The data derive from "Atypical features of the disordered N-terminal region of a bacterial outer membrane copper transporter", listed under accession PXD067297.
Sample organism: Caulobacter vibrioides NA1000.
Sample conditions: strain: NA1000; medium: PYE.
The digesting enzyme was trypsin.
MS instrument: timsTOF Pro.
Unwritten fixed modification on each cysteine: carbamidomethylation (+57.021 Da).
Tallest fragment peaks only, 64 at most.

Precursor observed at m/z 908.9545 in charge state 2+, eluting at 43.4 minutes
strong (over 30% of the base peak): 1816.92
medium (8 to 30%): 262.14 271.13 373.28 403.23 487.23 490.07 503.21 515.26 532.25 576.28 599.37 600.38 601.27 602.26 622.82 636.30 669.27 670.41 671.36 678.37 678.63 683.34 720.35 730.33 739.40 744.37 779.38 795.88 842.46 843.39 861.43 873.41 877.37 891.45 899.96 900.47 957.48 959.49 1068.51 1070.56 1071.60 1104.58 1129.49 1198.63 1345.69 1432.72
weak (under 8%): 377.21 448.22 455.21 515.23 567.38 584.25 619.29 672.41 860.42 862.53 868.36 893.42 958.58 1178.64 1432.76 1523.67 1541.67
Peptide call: NGVNSFQIDGDAPELLK
ID confidence: 99%
Also possible: nothing close
Mods: none
Chemical formula: C79H125N21O28
Precursor mass error: -3.2 ppm
Bonds covered: 10 of 16
Species: Caulobacter vibrioides
Precursor neutral mass: 1815.894 Da
Cleavage: one end was not made by the enzyme
Residues the ladder does not order: N1-V3, G10-D11, P13-E14, L15-K17
Fragment ions: {"373.28": "y3", "599.37": "y5", "670.41": "y6", "842.46": "y8", "957.48": "y9", "1070.56": "y10", "1198.63": "y11", "1345.69": "y12", "1432.72": "y13", "271.13": "b3", "619.29": "b6", "860.42": "b8", "601.27": "b6-18", "602.26": "b6-17", "843.39": "b8-17", "1129.49": "b11-18", "899.96": "parent-18(2+)"}